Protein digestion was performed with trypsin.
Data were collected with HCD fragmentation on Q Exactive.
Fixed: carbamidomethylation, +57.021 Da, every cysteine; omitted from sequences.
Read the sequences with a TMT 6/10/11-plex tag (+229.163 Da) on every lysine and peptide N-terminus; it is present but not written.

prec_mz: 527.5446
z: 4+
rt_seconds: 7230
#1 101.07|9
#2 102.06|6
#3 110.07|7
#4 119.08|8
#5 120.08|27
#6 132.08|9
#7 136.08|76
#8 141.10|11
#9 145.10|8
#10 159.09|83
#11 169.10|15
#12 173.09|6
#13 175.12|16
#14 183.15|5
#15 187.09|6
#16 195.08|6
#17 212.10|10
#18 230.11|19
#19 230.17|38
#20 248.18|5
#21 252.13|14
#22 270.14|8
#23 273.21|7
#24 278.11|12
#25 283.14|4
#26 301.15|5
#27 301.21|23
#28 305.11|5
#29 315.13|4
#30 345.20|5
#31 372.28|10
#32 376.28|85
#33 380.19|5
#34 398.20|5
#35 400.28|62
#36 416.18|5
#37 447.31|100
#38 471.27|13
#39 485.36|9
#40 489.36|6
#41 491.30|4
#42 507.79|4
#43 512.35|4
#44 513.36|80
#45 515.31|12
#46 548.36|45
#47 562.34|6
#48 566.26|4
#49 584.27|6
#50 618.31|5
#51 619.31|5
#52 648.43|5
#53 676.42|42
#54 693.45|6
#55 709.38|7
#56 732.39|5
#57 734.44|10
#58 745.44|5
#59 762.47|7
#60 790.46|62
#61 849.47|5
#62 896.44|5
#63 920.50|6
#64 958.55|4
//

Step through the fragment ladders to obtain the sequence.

Neutral precursor mass: 2106.149 Da, from m/z 527.5446 at charge 4+.

For the y series, read from the C-terminus and start from water plus a proton (19.018):
y1 376.28: +357.26 = K(+229.16)
y2 447.31: +71.03 = A
y3 548.36: +101.05 = T
y4 734.44: +186.08 = W
y5 849.47: +115.03 = D
y6 920.50: +71.03 = A
How far from the last y ion to MH+? 1186.66 = an unread stretch

Here is the b series, read from the N-terminus and starting from a proton (1.007):
b1 301.21: +300.20 = A with the terminal +229.16
b2 400.28: +99.07 = V
b3 513.36: +113.08 = L/I
b4 676.42: +163.06 = Y
b5 790.46: +114.04 = N
b7 958.55: +168.09 = possibly A + P (order not shown)

Joining the ladders at b 958.55 and y 920.50: 229.11 = possibly Q + T (order not shown)

Putting the steps together: AVLYN[168.09][229.11]ADWTAK. This is not a full sequence. L = Leu or Ile.

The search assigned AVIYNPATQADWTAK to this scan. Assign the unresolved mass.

168.09 Da is PA, whose residues add up to 168.090.
229.11 Da is TQ, whose residues add up to 229.106.
Its calculated mass is 2106.152 Da, and the precursor gives 2106.149.

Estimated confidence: 0.99
Peak annotations:
immonium Q	101.07
immonium Y	136.08
internal PA-CO	141.10
internal AT-CO	145.10
immonium W	159.09
internal PA	169.10
internal AT	173.09
internal NP	212.10
internal TQ	230.11
whole tag	230.17
internal PAT-H2O	252.13
internal PAT	270.14
a1	273.21
internal YN	278.11
internal NPA	283.14
internal ATQ	301.15
b1	301.21
internal QAD	315.13
a2	372.28
y1	376.28
internal PATQ	398.20
b2	400.28
internal TQAD	416.18
y2	447.31
a3	485.36
b3	513.36
y3	548.36
internal PATQAD	584.27
a4	648.43
b4	676.42
y4	734.44
a5	762.47
b5	790.46
y5	849.47
y6	920.50
b7	958.55